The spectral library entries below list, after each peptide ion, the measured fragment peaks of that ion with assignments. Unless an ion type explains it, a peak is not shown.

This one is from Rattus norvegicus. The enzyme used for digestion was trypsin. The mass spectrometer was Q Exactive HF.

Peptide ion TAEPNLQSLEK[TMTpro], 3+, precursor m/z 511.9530
145.097 464 a2
173.092 347 b2
302.135 89 b3
305.215 337 whole tag
325.187 210 internal-PNL
451.320 999 y1
453.246 95 internal-PNLQ
562.352 274 y2-18
580.363 786 y2
626.316 58 b6
693.447 256 y3
780.479 238 y4
Posterior probability: 99%